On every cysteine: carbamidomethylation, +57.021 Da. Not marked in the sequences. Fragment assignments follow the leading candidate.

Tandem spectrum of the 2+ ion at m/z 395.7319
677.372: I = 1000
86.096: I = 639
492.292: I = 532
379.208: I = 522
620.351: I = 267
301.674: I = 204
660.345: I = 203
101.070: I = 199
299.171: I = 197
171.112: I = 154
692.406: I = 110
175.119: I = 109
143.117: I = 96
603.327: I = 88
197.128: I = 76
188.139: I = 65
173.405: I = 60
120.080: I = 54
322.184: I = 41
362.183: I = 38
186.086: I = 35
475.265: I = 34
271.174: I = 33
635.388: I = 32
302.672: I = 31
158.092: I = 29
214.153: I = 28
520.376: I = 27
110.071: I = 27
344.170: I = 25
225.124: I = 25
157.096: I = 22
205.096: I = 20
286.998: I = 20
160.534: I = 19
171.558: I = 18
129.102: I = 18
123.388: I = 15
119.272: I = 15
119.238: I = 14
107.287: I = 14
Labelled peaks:
* 175.119 = y_1 +R
* 322.184 = y_2 +F
* 379.208 = y_3 +G
* 492.292 = y_4 +L
* 620.351 = y_5 +Q
* 677.372 = y_6 +G
* 171.112 = b_2 +LG
* 299.171 = b_3 +Q
* 158.092 = y_1-NH3
* 362.183 = y_3-NH3
* 475.265 = y_4-NH3
* 603.327 = y_5-NH3
* 660.345 = y_6-NH3
* 143.117 = a_2
* 271.174 = a_3
* 186.086 = internal GQ
* 205.096 = internal GF
* 86.096 = imm(L/I)
* 101.070 = imm(Q)
* 120.080 = imm(F)
Hits:
1. LGQLGFR (99%)
Mods: none | Elemental formula: C36H59N11O9 | Calculated monoisotopic mass: 789.4497 Da | Precursor error: -0.6 ppm | Measured neutral mass: 789.449 Da

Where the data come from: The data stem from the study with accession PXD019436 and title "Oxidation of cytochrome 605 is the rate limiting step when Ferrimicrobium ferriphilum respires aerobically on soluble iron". Organism: Ferrimicrobium acidiphilum DSM 19497. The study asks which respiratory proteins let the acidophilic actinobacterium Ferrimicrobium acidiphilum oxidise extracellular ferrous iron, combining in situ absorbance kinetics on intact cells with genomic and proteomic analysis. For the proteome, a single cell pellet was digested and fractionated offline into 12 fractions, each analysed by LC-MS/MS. Proteins were cut into peptides with trypsin. Tandem mass spectra were obtained on Orbitrap Fusion by means of HCD fragmentation.